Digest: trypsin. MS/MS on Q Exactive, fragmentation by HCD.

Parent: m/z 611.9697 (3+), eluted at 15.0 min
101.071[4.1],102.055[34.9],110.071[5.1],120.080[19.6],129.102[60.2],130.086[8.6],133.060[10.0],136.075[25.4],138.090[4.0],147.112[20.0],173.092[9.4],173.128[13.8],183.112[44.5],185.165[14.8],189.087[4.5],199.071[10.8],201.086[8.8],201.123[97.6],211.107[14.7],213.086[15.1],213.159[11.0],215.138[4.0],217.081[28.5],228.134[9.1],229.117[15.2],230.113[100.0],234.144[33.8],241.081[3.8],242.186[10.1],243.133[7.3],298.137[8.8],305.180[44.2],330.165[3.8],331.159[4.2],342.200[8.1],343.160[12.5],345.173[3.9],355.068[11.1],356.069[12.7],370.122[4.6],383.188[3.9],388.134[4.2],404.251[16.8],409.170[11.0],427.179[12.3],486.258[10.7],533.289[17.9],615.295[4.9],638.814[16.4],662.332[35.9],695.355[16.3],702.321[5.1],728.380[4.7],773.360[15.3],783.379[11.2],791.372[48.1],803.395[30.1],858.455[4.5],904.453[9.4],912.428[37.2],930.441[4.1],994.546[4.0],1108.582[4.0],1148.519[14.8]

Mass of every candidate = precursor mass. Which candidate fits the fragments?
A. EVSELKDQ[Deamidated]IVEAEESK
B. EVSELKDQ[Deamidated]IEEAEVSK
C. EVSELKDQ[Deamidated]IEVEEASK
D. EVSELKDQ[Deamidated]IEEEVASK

The answer is D, EVSELKDQ[Deamidated]IEEEVASK.

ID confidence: confident, 99%
Peak annotations:
- 201.123: a(2)
- 129.102: y(1)-H2O
- 791.372: y(7)
- 305.180: y(3)
- 912.428: b(8)-H2O
- 662.332: y(6)
- 102.055: a(1)
- 234.144: y(2)
- 803.395: y(14)²⁺
- 217.081: internal SE
- 147.112: y(1)
- 533.289: y(5)
- 404.251: y(4)
- 638.814: y(11)²⁺
- 695.355: y(12)²⁺
- 773.360: y(7)-H2O
- 229.117: b(2)
- 1148.519: y(10)
- 211.107: b(2)-H2O
- 427.179: b(4)-H2O
- 783.379: b(7)-H2O
- 199.071: internal SE-H2O
- 242.186: internal LK
- 904.453: y(8)
- 298.137: b(3)-H2O
- 130.086: y(1)-NH3
- 243.133: internal EL
- 370.122: internal EEE-H2O
- 189.087: internal SE-CO
- 388.134: internal EEE
- 930.441: b(8)
- 215.138: internal EL-CO
- 330.165: internal SEL